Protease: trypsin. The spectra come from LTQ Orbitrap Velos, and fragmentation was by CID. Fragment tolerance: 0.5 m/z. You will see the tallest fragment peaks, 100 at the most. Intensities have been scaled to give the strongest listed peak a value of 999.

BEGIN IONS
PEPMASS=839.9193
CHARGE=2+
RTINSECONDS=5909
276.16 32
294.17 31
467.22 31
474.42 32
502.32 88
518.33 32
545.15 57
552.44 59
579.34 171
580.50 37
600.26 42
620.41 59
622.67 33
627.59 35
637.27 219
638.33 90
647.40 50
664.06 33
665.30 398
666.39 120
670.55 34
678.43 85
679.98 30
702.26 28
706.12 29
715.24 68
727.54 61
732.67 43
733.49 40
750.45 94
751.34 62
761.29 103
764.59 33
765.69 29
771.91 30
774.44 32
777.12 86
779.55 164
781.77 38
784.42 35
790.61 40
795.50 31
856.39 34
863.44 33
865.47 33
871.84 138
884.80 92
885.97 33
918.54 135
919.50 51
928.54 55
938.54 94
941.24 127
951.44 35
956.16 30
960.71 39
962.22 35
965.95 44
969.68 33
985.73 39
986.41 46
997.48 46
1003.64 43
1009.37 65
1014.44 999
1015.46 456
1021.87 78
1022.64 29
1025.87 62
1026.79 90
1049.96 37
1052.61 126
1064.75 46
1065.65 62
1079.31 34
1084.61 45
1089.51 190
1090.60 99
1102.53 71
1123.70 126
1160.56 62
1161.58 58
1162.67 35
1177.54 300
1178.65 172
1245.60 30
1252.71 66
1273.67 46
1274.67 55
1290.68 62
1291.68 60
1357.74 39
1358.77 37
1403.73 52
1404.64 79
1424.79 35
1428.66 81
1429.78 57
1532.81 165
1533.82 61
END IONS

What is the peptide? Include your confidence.
AFGLLYPGVNEELEQ
Estimated probability: 99%
Not ruled out: none

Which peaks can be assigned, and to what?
{"y4": 518.33, "y6": 761.29, "y9": 1014.44, "y10": 1177.54, "b5": 502.32, "b6": 665.30, "b9": 918.54, "b14": 1532.81, "y9-NH3": 997.48, "y10-NH3": 1160.56, "b6 iso1": 666.39, "b9 iso1": 919.50, "y9 iso1": 1015.46, "y10 iso1": 1178.65, "b14 iso1": 1533.82}